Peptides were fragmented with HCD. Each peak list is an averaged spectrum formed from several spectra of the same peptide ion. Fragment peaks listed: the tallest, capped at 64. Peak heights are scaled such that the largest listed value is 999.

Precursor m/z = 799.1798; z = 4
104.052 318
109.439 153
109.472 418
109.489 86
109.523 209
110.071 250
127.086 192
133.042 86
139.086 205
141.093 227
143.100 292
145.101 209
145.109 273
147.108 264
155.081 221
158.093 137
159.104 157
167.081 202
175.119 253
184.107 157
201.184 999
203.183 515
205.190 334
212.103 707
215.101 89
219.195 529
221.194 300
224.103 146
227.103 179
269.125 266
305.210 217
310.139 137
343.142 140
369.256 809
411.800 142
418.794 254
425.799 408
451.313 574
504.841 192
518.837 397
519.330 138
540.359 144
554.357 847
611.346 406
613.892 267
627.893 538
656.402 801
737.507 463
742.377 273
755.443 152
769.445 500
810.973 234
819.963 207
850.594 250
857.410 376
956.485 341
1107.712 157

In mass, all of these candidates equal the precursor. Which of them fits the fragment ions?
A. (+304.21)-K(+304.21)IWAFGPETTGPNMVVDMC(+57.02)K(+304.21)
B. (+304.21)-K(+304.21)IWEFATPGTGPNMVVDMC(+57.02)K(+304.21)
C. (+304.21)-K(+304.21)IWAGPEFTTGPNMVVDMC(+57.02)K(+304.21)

Result: A, (+304.21)-K(+304.21)IWAFGPETTGPNMVVDMC(+57.02)K(+304.21). b and y ion matches: 16 for A, 11 for B and 14 for C.

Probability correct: 99%
What each peak is: b(4) 2+ at 554.357; b(1) 2+ at 369.256; b(6) 2+ at 656.402; PN internal at 212.103; y(1) at 451.313; b(5) 2+ at 627.893; b(8) 2+ at 769.445; b(1) at 737.507; b(2) 2+ at 425.799; y(2) at 611.346; b(3) 2+ at 518.837; y(4) at 857.410; y(5) at 956.485; immonium M at 104.052; y(3) at 742.377; GPN internal at 269.125; b(2) at 850.594; b(9)-H2O 2+ at 810.973; GP internal at 155.081; tag ion at 305.210; b(9) 2+ at 819.963; GP-CO internal at 127.086; PE internal at 227.103; PN-CO internal at 184.107; b(4) at 1107.712; PNM internal at 343.142; b(3) 2+ isotope at 519.330; VD internal at 215.101; immonium C(cam) at 133.042